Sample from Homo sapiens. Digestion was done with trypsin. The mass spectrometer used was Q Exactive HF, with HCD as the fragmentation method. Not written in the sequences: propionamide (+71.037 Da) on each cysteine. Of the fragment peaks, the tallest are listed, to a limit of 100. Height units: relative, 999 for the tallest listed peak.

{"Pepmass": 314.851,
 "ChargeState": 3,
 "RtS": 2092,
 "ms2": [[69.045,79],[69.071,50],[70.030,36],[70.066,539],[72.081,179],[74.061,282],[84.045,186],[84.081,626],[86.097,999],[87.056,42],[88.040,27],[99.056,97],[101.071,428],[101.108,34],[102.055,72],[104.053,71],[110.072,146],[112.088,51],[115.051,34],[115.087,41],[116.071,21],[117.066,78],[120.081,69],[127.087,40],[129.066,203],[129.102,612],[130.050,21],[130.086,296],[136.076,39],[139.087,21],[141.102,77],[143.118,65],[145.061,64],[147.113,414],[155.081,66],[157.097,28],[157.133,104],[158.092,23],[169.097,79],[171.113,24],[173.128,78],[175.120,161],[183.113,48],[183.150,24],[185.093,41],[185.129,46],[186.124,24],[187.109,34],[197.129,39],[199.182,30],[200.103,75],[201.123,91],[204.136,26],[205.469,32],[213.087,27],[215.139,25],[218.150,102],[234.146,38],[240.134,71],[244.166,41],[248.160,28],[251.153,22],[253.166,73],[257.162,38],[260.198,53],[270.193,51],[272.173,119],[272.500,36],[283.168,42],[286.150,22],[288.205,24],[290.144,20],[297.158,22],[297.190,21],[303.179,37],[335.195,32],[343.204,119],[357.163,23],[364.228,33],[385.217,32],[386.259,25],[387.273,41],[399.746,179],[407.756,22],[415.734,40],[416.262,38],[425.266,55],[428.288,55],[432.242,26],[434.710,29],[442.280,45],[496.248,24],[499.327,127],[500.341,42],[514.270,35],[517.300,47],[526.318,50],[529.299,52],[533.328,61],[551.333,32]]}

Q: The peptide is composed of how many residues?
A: Residue count: 9.

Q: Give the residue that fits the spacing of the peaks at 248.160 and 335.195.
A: The gap comes to 87.035. The residue that fits is serine (S), residue mass 87.032.

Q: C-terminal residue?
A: Lysine, K.

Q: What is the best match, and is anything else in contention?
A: GSLRPPSTK [very strong, 99%]

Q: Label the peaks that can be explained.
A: 147.113 y(1), 74.061 y(1)^2+, 248.160 y(2), 335.195 y(3), 432.242 y(4), 529.299 y(5), 343.204 y(6)^2+, 399.746 y(7)^2+, 145.061 b(2), 129.102 y(1)-H2O, 130.086 y(1)-NH3, 116.071 y(2)-NH3^2+, 240.134 b(3)-H2O, 117.066 a(2), 70.066 Imm-P, 84.081 Imm-K-NH3, 86.097 Imm-L/I, 101.108 Imm-K, 112.088 Imm-R-NH3